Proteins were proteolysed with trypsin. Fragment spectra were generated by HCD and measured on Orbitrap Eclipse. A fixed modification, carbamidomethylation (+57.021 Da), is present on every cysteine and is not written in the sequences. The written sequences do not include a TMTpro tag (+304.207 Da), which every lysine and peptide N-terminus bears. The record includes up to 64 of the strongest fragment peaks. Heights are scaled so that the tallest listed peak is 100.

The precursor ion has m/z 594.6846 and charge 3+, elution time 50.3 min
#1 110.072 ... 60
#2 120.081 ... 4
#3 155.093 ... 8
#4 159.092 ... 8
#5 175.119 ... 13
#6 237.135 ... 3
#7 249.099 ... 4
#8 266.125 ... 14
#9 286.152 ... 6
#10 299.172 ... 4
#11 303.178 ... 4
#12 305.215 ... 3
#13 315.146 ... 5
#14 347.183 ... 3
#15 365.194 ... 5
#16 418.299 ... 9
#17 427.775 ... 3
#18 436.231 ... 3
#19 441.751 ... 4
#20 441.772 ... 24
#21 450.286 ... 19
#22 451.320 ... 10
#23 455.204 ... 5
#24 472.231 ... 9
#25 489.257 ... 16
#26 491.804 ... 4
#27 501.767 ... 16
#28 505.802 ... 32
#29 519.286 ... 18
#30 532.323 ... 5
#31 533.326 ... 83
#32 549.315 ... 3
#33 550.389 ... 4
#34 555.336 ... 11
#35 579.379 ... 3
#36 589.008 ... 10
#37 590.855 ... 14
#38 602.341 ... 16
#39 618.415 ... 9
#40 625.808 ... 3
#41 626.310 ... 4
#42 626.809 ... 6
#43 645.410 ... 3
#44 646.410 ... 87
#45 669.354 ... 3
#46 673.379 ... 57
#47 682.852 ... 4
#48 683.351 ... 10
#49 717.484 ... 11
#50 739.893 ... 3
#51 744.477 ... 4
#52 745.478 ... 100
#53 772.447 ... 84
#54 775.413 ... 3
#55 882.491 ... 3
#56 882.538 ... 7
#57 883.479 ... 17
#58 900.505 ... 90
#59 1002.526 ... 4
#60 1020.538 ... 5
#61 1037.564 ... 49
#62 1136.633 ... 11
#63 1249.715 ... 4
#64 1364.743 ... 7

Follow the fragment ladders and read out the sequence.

The neutral mass of the precursor (m/z 594.6846, 3+) is 1781.032 Da.

y series from the C-terminal end, starting value H2O + H+ (19.018):
y1 175.119: +156.101 = R
y2 303.178: +128.059 = Q
y3 489.257: +186.079 = W
y4 602.341: +113.084 = L/I
y5 673.379: +71.038 = A
y6 772.447: +99.068 = V
y7 900.505: +128.058 = Q
y8 1037.564: +137.059 = H
y9 1136.633: +99.069 = V
y10 1249.715: +113.082 = L/I
y11 1364.743: +115.028 = D
Going from the last y ion to the whole peptide (MH+): 417.30 = L/I with the terminal +304.21

b series, read from the N-terminus, starting from a proton (1.007):
b1 418.299: +417.292 = L/I with the terminal +304.21
b2 533.326: +115.027 = D
b3 646.410: +113.084 = L/I
b4 745.478: +99.068 = V
b5 882.538: +137.060 = H

The peptide in the match is LDIVHQVAIWQR, at 1781.027 Da by calculation. The steps do not tell L from I, so the letters chosen there are not shown by the ladders.

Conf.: firm
Annotated peaks: 175.119 y1; 303.178 y2; 489.257 y3; 602.341 y4; 673.379 y5; 772.447 y6; 900.505 y7; 1037.564 y8; 519.286 y8++; 1136.633 y9; 1249.715 y10; 1364.743 y11; 418.299 b1; 533.326 b2; 646.410 b3; 745.478 b4; 882.538 b5; 441.772 b5++; 505.802 b6++; 555.336 b7++; 590.855 b8++; 286.152 y2-NH3; 472.231 y3-NH3; 883.479 y7-NH3; 1020.538 y8-NH3; 618.415 a3; 717.484 a4; 589.008 precursor-NH3+++; 237.135 int. VH; 266.125 int. HQ; 299.172 int. QVA; 315.146 int. WQ; 365.194 int. VHQ; 436.231 int. HQVA; 110.072 immonium H; 159.092 immonium W; 305.215 intact tag